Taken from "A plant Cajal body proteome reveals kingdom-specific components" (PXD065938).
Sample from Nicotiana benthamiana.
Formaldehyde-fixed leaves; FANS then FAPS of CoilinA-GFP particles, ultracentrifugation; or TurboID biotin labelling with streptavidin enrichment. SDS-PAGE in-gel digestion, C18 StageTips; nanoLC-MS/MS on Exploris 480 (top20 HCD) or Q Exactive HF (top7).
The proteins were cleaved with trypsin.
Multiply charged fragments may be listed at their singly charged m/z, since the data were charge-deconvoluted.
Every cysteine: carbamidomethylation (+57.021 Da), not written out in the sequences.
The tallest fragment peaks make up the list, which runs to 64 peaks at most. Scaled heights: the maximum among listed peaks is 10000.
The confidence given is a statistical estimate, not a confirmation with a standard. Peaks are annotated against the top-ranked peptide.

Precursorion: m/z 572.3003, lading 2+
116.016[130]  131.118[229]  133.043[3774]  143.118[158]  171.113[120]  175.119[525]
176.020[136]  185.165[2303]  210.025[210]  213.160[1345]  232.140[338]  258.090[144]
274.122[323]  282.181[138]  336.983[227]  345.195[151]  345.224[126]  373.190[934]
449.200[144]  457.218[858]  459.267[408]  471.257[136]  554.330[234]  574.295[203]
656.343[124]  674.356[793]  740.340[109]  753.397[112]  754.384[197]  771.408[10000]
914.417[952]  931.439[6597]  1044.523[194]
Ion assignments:
* 771.408 = y7
* 931.439 = y8
* 133.043 = C(cam) immonium
* 185.165 = a2
* 213.160 = b2
* 914.417 = y8-NH3
* 373.190 = b3
* 457.218 = y8-H2O(2+)
* 674.356 = y6
* 175.119 = y1
* 459.267 = y4
* 232.140 = y2
* 274.122 = LC internal
* 754.384 = y7-NH3
* 1044.523 = y9
* 143.118 = IG-CO internal
* 345.195 = a3
* 258.090 = CP internal
* 345.224 = y3
* 656.343 = y6-H2O
* 171.113 = IG internal
* 753.397 = y7-H2O
Likeliest peptide: VLCPTNNIGR 0.99
PTMs: only the fixed ones
Chemical formula: C47H82N16O15S
Monoisotopic mass: 1142.5866 Da
Explained intensity: 94%
Cleavages seen: 8 of 9
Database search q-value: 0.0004
Precursor neutral mass: 1142.586 Da